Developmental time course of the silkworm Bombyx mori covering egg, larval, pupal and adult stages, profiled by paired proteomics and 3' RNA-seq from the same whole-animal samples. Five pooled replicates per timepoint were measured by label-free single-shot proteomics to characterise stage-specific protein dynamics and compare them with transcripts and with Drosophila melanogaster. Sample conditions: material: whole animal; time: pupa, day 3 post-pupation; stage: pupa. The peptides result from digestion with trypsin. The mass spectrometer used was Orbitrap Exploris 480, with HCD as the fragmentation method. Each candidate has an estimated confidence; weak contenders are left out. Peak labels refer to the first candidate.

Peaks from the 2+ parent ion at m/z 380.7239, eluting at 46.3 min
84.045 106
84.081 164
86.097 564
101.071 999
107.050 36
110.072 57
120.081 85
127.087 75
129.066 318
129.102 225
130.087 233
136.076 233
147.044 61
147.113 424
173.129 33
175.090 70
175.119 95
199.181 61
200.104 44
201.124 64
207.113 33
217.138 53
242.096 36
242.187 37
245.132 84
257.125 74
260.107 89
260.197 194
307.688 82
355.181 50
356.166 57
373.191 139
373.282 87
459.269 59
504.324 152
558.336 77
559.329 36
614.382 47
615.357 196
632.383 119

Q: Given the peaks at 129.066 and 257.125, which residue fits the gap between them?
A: They sit 128.059 apart, and that matches glutamine (Q) (residue mass 128.059).

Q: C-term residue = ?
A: Lysine, written K.

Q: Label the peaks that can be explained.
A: 147.113 (y1); 260.197 (y2); 373.282 (y3); 504.324 (y4); 632.383 (y5); 129.066 (b2); 257.125 (b3); 129.102 (y1-H2O); 130.087 (y1-NH3); 242.187 (y2-H2O); 615.357 (y5-NH3); 101.071 (a2); 200.104 (int. AQ); 217.138 (int. ML-CO); 245.132 (int. ML); 260.107 (int. QM); 373.191 (int. QML); 84.045 (immonium Q-NH3); 84.081 (immonium K-NH3); 86.097 (immonium L/I)

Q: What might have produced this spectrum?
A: GAQMLIK, probability 0.98

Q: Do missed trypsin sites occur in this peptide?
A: Zero missed sites.

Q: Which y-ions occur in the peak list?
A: y1, y2, y3, y4 and y5.

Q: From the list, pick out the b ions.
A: b2 and b3.